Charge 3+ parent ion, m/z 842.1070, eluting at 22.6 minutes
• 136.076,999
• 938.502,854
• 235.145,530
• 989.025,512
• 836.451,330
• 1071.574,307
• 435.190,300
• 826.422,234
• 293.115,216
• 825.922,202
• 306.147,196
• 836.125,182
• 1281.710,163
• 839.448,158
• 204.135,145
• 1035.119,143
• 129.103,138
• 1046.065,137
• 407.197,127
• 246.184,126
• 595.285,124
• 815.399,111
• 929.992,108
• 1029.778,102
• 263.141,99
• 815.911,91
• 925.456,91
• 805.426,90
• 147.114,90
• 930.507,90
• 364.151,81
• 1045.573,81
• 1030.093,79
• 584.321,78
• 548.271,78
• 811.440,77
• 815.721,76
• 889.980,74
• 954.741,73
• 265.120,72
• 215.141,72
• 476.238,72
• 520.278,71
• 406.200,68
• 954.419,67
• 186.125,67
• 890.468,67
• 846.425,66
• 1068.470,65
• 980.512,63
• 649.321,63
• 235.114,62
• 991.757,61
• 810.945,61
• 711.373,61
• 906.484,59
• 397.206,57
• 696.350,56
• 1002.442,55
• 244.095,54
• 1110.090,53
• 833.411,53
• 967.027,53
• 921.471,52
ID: AAYEITPTGPNQPIPKGEAIDDVK
Chance of being right: 0.99
Theoretical neutral mass: 2523.2857 Da
Error: +5.3 ppm
From protein: CO-methylating acetyl-CoA synthase (DEACI_1304, A0A8S0WGF2)
Residues: 535-558
Organism: Acididesulfobacillus acetoxydans
Precursor neutral mass: 2523.299 Da
What each peak is:
129.103	y1-H2O
136.076	Imm-Y
147.114	y1
186.125	int. KG
215.141	int. IT
246.184	y2
265.120	int. YE-CO
293.115	int. YE
306.147	b3
364.151	int. AYE
406.200	int. YEI
407.197	a4
435.190	b4
476.238	y4
520.278	a5
548.271	b5
584.321	y11-NH3^2+
595.285	int. PTGPNQ
649.321	b6
810.945	y15^2+
839.448	y16^2+
846.425	y8
889.980	y17^2+
929.992	y18-NH3^2+
938.502	y18^2+
980.512	y19-NH3^2+
989.025	y19^2+
1045.573	y20^2+
1071.574	y10
1110.090	y21^2+
1281.710	y12

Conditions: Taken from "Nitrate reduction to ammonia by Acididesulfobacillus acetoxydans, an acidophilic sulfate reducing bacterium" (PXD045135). The sample originates from Acididesulfobacillus acetoxydans. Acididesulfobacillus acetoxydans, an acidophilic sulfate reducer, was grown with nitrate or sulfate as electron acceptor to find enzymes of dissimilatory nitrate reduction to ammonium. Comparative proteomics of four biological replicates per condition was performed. Experimental condition: strain: DSM 29876; material: cells; medium: anoxic basal medium with glycerol and yeast extract; time: mid-exponential phase; treatment: sulfate as electron acceptor (20 mM sulfate). Digestion was done with trypsin. MS2 spectra: HCD, acquired on Orbitrap Exploris 480.